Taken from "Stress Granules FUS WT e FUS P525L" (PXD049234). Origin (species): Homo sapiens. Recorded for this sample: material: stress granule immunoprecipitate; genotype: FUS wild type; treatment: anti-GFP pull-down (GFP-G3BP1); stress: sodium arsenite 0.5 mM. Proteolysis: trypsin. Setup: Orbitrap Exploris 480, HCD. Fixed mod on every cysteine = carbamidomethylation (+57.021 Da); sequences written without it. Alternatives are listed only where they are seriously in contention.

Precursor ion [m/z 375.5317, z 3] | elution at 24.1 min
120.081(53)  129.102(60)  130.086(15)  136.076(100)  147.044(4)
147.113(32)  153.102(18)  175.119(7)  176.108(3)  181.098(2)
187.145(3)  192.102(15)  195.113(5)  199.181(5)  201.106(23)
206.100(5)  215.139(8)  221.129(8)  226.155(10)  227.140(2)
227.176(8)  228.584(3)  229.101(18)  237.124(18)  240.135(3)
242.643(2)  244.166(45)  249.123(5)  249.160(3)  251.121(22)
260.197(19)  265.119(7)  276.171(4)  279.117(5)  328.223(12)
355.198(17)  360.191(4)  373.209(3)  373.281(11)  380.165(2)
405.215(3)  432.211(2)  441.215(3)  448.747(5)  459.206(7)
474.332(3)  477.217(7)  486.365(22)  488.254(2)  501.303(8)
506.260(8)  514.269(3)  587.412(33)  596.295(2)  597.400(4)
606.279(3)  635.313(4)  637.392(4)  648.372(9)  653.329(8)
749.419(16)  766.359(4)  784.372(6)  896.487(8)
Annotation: y1 (147.113), y2 (244.166), y3 (373.209), y4 (501.303), y5 (648.372), y6 (749.419), y7 (896.487), y7(2+) (448.747), y8(2+) (514.269), b2 (229.101), b4 (477.217), b7(2+) (441.215), y1-H2O (129.102), y1-NH3 (130.086), y2-H2O (226.155), y2-NH3 (227.140), y3-H2O (355.198), y4-NH3(2+) (242.643), b4-H2O (459.206), b5-H2O (606.279), b7-H2O(2+) (432.211), a2 (201.106), internal-MFT (380.165), internal-FKE (405.215), internal-TFKE (506.260), immonium F (120.081)
Ranking:
* PMFTFKEPK (confidence 0.99)
Mods: none
Calculated monoisotopic mass: 1123.5736 Da
Precursor error: -0.3 ppm
Intensity explained: 48%
Bond coverage: 8 of 8
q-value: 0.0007